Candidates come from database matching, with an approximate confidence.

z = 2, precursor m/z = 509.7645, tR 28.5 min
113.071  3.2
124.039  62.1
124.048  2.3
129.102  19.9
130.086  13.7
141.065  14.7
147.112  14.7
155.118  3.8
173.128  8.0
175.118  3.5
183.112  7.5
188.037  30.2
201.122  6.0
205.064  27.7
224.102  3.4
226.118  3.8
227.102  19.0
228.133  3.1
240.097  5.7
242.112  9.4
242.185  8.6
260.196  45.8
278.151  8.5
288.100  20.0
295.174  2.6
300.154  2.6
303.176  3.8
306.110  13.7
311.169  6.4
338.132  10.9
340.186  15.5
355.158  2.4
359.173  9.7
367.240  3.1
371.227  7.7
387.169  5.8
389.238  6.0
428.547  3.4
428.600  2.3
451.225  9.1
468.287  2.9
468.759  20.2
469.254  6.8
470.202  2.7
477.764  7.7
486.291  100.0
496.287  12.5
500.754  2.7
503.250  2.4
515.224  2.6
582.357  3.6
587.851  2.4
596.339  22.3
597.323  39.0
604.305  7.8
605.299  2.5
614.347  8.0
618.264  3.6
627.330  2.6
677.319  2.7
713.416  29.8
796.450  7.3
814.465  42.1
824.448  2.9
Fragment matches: 129.102 y1-18, 130.086 y1-17, 141.065 b2-64, 147.112 y1, 173.128 int. TV-28, 183.112 int. TV-18, 201.122 int. TV, 205.064 b2, 226.118 int. QP, 227.102 int. PE, 228.133 int. VQ, 242.112 b3-64, 242.185 y2-18, 260.196 y2, 288.100 b3-18, 306.110 b3, 340.186 int. PEL, 355.158 int. QPE, 371.227 y3-18, 387.169 b4-18, 389.238 y3, 477.764 precursor-64^2, 486.291 y4, 500.754 precursor-18^2, 515.224 b5-18, 596.339 y5-18, 597.323 y5-17, 614.347 y5, 713.416 y6, 796.450 y7-18, 814.465 y7
Peptide: GM(ox)TVQPELK
Probability correct: 99%
Other contenders: none
Mods: oxidation on M2
Elemental formula: C43H75N11O15S
Theoretical neutral mass: 1017.5165 Da
Error: -2.0 ppm
Explained intensity: 68%
Backbone bonds with an ion: 7 of 8
Species: Homo sapiens

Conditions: The sample was obtained from Homo sapiens. Digestion enzyme: trypsin. The fragments were produced by HCD.